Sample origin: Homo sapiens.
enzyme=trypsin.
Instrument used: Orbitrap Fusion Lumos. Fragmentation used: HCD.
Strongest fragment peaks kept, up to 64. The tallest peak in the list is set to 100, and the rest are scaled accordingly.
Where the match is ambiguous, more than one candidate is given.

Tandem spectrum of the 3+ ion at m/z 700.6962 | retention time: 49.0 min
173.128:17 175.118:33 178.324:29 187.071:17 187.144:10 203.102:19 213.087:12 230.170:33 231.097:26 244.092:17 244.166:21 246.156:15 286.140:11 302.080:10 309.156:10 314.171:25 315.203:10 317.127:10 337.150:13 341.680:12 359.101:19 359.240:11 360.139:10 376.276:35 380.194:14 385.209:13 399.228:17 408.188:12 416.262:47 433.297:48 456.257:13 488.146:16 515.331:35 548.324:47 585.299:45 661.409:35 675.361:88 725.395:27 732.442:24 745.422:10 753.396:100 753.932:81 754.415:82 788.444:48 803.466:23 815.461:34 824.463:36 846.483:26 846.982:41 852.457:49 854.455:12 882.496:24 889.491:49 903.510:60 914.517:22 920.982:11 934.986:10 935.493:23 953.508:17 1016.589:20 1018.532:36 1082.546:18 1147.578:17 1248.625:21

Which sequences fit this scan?
IRGEEPAVTEETLC[Carbamidomethyl]VGLAR
Confidence: near certain

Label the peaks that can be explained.
175.118 (y1+ +R) | 246.156 (y2+ +A) | 359.240 (y3+ +L) | 416.262 (y4+ +G) | 515.331 (y5+ +V) | 675.361 (y6+ +C[Carbamidomethyl]) | 788.444 (y7+ +L) | 889.491 (y8+ +T) | 1018.532 (y9+ +E) | 1147.578 (y10+ +E) | 1248.625 (y11+ +T) | 456.257 (b4+) | 585.299 (b5+ +E) | 341.680 (b6++ +P) | 753.396 (b7+ +A) | 852.457 (b8+ +V) | 953.508 (b9+ +T) | 1082.546 (b10+ +E) | 935.493 (b9-H2O+) | 725.395 (a7+) | 824.463 (a8+) | 317.127 (internal C[Carbamidomethyl]VG) | 360.139 (internal TEE)

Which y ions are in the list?
y1, y2, y3, y4, y5, y6, y7, y8, y9, y10 and y11.

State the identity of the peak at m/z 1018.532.
You are looking at y9+ at m/z 1018.532, which corresponds to the last 9 residues (ETLCVGLAR), charge 1+.

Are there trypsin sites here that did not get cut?
1, on the C-terminal side of R2.